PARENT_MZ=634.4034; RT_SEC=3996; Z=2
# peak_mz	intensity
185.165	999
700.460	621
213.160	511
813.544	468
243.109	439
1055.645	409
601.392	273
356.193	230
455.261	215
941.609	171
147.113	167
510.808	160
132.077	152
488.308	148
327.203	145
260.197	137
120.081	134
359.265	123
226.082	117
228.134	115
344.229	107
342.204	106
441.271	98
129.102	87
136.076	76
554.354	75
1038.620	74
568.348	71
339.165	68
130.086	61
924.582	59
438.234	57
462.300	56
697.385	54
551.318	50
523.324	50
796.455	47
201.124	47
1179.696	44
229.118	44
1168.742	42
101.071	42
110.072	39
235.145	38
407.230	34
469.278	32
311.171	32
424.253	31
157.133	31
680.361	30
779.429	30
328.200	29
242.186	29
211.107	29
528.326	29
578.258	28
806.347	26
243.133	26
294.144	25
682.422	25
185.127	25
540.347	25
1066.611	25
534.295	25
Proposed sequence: VLNQIVLEVLK
Match probability: 99%
Next best: -
Modifications: none | Theoretical neutral mass: 1266.7911 Da | Explained intensity: 79% | Cleavages seen: 9 of 10 | Protein's organism: Psylliodes chrysocephalus | Measured neutral mass: 1266.792 Da | Stretches of unproven order: V1-L2
Peak assignments: Imm-Q at 101.07, y1-H2O at 129.10, y1-NH3 at 130.09, y1 at 147.11, a2 at 185.17, int(EV-CO) at 201.12, int(EV-H2O) at 211.11, b2 at 213.16, int(LN) at 228.13, int(EV) at 229.12, y2-H2O at 242.19, int(NQ) at 243.11, int(LE) at 243.13, y2 at 260.20, b3 at 327.20, int(VLE) at 342.20, int(LNQ) at 356.19, y3 at 359.27, b4-NH3 at 438.23, int(VLEV) at 441.27, b4 at 455.26, y8-H2O²⁺ at 462.30, int(LNQI) at 469.28, y4 at 488.31, y9²⁺ at 528.33, a5 at 540.35, b5-NH3 at 551.32, b5 at 568.35, y5 at 601.39, y6 at 700.46, y7 at 813.54, y8-NH3 at 924.58, y8 at 941.61, y9-NH3 at 1038.62, y9 at 1055.65

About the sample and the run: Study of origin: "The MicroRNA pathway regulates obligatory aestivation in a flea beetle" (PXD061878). The sample material stems from Psylliodes chrysocephalus. Sample details: material: whole body, adult females (pool of 4). Protein cleavage by trypsin. Fragmentation: HCD; instrument: Q Exactive.